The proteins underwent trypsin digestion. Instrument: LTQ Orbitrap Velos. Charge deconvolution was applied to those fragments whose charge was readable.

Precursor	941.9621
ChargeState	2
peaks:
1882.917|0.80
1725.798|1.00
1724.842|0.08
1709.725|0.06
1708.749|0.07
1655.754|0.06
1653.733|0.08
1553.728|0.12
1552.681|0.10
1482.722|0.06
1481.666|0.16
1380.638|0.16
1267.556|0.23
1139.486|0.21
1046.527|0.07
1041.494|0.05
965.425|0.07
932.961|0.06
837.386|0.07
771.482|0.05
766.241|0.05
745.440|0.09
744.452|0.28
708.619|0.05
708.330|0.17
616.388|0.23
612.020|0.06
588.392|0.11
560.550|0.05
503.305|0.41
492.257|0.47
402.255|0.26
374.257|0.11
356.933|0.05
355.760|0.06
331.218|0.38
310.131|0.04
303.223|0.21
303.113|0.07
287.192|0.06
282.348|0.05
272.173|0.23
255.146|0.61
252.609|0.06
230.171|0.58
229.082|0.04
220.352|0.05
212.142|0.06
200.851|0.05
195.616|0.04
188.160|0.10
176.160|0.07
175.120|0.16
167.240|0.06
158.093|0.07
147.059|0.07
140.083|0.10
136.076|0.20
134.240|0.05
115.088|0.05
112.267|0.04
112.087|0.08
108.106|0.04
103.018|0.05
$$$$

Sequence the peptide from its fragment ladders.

From precursor m/z 941.9621 and charge 2+, the neutral mass comes to 1881.910 Da.

From the C-terminus, the y series, with water plus one proton (19.018) as its origin:
y1 175.120: +156.102 = R
y2 272.173: +97.053 = P
y4 492.257: +220.084 = a mass that would fit G + Y
y6 708.330: +216.073 = a mass that would fit D + T, or E + S
y7 837.386: +129.056 = E
y8 965.425: +128.039 = Q
y9 1139.486: +174.061 = C(+71.04)
y10 1267.556: +128.070 = Q
y11 1380.638: +113.082 = L/I
Delta (MH+ - last y): 502.28 = a mass that would fit C(+71.04) + V, or S + W, after taking off the terminal +229.16

From the N-terminus, the b series, with one proton (1.007) as its origin:
b1 331.218: +330.211 = T with the terminal +229.16
b2 402.255: +71.037 = A
b3 503.305: +101.050 = T
b4 616.388: +113.083 = L/I
b5 744.452: +128.064 = Q

That gives [+229.1629]-TATLQC[+71.0371]QE[216.073 Da][220.084 Da]PR; these steps do not settle the rest. Any L could be I.

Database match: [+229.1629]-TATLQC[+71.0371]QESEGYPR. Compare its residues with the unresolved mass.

The gap of 216.073 is SE, calculated 216.075.
The gap of 220.084 is GY, calculated 220.085.
Whole peptide: calculated 1881.909 Da, measured 1881.910.

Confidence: very high, 99%
Labelled peaks: 112.087 imm. R-NH3, 136.076 imm. Y, 158.093 y1-NH3, 175.120 y1, 230.171 cleaved tag, 255.146 y2-NH3, 272.173 y2, 303.113 int(QC[+71.0371]), 303.223 a1, 331.218 b1, 374.257 a2, 402.255 b2, 492.257 y4, 503.305 b3, 588.392 a4, 616.388 b4, 708.330 y6, 744.452 b5, 837.386 y7, 932.961 prec-H2O++, 965.425 y8, 1139.486 y9, 1267.556 y10, 1380.638 y11, 1481.666 y12, 1552.681 y13, 1882.917 prec